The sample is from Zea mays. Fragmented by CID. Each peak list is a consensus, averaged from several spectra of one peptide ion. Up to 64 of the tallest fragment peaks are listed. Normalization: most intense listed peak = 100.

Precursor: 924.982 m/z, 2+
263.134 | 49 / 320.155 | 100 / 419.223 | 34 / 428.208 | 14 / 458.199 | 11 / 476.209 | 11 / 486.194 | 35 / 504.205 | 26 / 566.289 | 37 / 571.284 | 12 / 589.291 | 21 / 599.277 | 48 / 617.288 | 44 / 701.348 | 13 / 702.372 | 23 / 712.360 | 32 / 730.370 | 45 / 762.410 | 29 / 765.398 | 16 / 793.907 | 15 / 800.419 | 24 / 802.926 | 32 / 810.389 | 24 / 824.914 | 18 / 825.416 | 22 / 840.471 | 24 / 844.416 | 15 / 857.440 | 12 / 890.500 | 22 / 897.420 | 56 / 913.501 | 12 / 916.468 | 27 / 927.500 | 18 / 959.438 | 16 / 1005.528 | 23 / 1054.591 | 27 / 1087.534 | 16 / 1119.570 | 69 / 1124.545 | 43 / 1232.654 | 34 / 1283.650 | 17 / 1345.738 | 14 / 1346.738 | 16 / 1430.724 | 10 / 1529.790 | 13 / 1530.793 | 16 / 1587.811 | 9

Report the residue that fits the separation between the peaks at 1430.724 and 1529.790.
A residue mass of 99.068, that of valine (V), matches the observed gap of 99.066.

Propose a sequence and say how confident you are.
SLN[Deamidated]GMLINDKPVFVGPF
Estimated probability: 99%

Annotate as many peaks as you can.
y2 263.134
y3 320.155
y4 419.223
a5 476.209
b5-18 486.194
b5 504.205
y5 566.289
a6 589.291
b6-18 599.277
b6 617.288
a7 702.372
b7-18 712.360
b7 730.370
y7 762.410
b14(2+) 765.398
b15(2+) 793.907
y15(2+) 824.914
y15(2+) 13C 825.416
b8 844.416
y8 890.500
precursor-17(2+) 916.468
b9 959.438
y9 1005.528
b10 1087.534
y10 1119.570
y11 1232.654
b12 1283.650
y12 1345.738
y12 13C 1346.738
b13 1430.724
b14 1529.790
b14 13C 1530.793

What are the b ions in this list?
b5, b6, b7, b8, b9, b10, b12, b13, b14 and b15.